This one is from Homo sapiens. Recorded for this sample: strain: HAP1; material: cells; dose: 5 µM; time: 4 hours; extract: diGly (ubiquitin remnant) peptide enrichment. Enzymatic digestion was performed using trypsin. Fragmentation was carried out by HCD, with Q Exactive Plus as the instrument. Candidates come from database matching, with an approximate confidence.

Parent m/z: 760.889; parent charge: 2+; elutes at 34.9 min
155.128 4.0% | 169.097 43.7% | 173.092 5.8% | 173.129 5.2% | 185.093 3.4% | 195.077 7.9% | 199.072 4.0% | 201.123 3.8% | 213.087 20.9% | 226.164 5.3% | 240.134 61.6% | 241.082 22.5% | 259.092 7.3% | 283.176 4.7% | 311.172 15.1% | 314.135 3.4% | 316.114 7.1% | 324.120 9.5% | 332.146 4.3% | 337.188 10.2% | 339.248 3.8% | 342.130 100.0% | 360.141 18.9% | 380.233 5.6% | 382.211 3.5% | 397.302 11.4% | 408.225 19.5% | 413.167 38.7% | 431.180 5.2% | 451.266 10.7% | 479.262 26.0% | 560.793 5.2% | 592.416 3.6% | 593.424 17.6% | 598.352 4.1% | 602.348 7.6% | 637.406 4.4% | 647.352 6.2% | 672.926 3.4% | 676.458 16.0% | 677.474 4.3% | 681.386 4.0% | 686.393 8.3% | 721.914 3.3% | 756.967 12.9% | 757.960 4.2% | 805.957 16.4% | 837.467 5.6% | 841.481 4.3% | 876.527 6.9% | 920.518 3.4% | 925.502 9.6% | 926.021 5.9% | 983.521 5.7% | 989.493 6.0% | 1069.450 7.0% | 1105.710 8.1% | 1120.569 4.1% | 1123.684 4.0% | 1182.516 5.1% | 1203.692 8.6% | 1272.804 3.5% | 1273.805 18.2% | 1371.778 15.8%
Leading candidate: TAVEHATDEDILAK[Label:13C(6)15N(2)], probability 0.60
Measured neutral mass: 1519.763 Da
Ions assigned:
155.128 → y1
173.092 → b2
226.164 → y2
339.248 → y3
560.793 → y10++
983.521 → y9
1069.450 → b10
1120.569 → y10
1182.516 → b11